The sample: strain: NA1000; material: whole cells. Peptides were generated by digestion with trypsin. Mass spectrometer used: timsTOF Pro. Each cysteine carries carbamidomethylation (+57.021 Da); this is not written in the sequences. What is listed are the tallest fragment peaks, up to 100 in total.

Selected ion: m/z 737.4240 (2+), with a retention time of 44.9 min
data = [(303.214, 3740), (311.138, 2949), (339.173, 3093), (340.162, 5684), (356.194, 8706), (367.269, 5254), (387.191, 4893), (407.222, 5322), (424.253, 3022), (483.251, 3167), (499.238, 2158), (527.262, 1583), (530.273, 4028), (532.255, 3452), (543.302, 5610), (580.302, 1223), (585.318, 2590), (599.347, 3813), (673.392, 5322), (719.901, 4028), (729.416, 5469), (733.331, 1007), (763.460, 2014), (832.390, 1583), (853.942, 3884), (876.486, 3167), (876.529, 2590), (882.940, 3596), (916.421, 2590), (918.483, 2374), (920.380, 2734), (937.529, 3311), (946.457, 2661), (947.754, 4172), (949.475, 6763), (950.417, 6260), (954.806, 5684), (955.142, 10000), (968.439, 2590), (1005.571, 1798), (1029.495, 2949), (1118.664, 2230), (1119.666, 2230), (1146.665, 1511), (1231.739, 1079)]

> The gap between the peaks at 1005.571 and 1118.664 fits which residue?
For a gap of 113.093, the match is leucine or isoleucine (L/I), with residue mass 113.084.

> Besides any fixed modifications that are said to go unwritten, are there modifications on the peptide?
No modifications to list.

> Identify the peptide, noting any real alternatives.
#1 QNLLEIFDVVKR (99%)

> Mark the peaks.
303.214: y2
763.460: y6
876.529: y7
1005.571: y8
1118.664: y9
1231.739: y10
673.392: y11++
356.194: b3
599.347: y5-NH3
339.173: b3-NH3
580.302: b5-H2O
1119.666: y9 isotope

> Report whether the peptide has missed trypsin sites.
1; cleavage was missed after K11.

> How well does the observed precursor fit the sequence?
The theoretical value, m/z 737.4248, yields a relative error of -1.1 ppm.

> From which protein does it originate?
Lon protease (lon, B8GX12), residues 177 to 188.